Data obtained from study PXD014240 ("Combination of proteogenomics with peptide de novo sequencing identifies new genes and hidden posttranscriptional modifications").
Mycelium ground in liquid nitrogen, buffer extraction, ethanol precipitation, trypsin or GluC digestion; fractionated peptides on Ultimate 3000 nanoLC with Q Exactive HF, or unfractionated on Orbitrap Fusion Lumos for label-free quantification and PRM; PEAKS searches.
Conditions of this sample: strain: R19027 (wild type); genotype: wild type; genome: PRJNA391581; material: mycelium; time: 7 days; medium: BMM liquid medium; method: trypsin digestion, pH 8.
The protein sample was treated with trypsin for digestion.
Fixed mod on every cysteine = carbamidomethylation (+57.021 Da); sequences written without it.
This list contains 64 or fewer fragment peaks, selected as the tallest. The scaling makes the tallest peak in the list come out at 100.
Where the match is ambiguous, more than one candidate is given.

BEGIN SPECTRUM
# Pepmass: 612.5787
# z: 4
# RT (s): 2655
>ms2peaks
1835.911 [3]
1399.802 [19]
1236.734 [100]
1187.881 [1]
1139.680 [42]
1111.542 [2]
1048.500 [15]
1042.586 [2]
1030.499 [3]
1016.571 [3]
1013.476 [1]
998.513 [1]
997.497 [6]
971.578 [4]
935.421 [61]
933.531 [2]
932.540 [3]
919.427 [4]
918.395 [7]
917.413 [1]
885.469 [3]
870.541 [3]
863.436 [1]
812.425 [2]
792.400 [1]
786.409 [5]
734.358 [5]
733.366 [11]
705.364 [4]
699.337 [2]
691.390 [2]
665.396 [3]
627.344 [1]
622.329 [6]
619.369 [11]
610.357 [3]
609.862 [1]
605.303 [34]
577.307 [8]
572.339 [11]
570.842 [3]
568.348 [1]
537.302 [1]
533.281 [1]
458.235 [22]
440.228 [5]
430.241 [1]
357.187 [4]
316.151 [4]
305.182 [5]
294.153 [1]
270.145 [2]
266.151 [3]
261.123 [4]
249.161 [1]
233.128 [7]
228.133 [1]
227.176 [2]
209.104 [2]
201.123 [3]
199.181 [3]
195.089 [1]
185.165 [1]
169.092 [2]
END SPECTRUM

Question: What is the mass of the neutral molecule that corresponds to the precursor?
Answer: Neutral mass = 4 × (m/z − 1.00728) = 2446.286 Da.

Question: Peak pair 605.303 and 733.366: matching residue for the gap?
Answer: The spacing comes out at 128.063. That corresponds to glutamine (Q), residue mass 128.059.

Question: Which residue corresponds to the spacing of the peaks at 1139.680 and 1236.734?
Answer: A gap of 97.054 fits proline (P), residue mass 97.053.

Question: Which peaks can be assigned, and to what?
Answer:
y2-NH3: 201.12
internal YP-CO: 233.13
internal YP: 261.12
internal PPA: 266.15
internal PAT: 270.15
b5-H2O 2+: 294.15
y3: 305.18
internal SDI: 316.15
b3: 357.19
a4: 430.24
b4-H2O: 440.23
b4: 458.24
internal PPATGL: 537.30
internal PATGLK: 568.35
y6: 572.34
a5: 577.31
b5: 605.30
y13-H2O 2+: 609.86
y13-NH3 2+: 610.36
y14-H2O 2+: 691.39
a6: 705.36
b6: 733.37
y9: 870.54
b8-H2O: 917.41
b8-NH3: 918.40
b8: 935.42
y10: 971.58
b9-H2O: 1030.50
b9: 1048.50
y12: 1139.68
y13: 1236.73
y14: 1399.80

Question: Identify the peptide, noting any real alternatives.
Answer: RAETFQSDIYPPATGLKPAVSAK (firm)

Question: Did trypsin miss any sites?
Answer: Missed cleavages: 1; C-terminal to R1.

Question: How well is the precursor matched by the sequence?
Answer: Since the calculated m/z is 612.5787, the error works out to 0.0 ppm.

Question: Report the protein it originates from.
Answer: Coronin (SMACR_02227, A0A8S8ZN49), residues 357 to 379.